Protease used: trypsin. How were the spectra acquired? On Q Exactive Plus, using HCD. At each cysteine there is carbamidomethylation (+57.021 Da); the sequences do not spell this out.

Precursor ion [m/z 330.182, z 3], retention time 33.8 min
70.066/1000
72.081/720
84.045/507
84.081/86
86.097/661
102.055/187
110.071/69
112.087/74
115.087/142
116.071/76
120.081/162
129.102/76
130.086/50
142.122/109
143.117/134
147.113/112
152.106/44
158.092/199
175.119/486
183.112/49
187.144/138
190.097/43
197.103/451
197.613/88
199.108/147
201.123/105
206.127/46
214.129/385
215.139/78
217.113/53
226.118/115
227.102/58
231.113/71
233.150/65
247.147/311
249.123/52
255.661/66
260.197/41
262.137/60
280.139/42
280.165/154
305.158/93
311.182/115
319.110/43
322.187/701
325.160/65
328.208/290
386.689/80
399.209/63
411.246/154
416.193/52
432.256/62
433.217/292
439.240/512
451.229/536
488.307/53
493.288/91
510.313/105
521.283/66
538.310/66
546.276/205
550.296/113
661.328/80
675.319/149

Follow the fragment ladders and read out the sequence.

The precursor ion (m/z 330.182, charge 3+) has a neutral mass of 987.524 Da.

We read the y series from the C-terminus, starting from water plus a proton (19.018):
y1 175.119: +156.101 = R
y2 322.187: +147.068 = F
y3 451.229: +129.042 = E
y4 550.296: +99.067 = V
MH+ minus the last y ion: 438.24 = an unassigned stretch

The b series is read from the N-terminus and starts from a proton (1.007):
b2 214.129: +213.122 = maybe G + R, or N + V; order not shown
b3 311.182: +97.053 = P
b4 439.240: +128.058 = Q
b5 538.310: +99.070 = V
The whole peptide (MH+ - H2O) lies 432.21 above the last b ion, matching an unassigned stretch

So far the sequence reads (213.122 Da)PQVEFR, with masses in place of the unread parts.

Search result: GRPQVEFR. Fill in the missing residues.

- GR: calculated 213.123, observed 213.122
Calculated mass 987.525 Da; observed 987.524 Da.

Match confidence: 99%
Ions assigned: 175.119 = y(1); 322.187 = y(2); 451.229 = y(3); 226.118 = y(3)²⁺; 550.296 = y(4); 214.129 = b(2); 311.182 = b(3); 439.240 = b(4); 538.310 = b(5); 158.092 = y(1)-NH3; 305.158 = y(2)-NH3; 433.217 = y(3)-H2O; 217.113 = y(3)-H2O²⁺; 661.328 = y(5)-NH3; 197.103 = b(2)-NH3; 521.283 = b(5)-NH3; 411.246 = a(4); 510.313 = a(5); 70.066 = immonium P; 72.081 = immonium V; 84.045 = immonium E-H2O; 102.055 = immonium E; 112.087 = immonium R-NH3; 120.081 = immonium F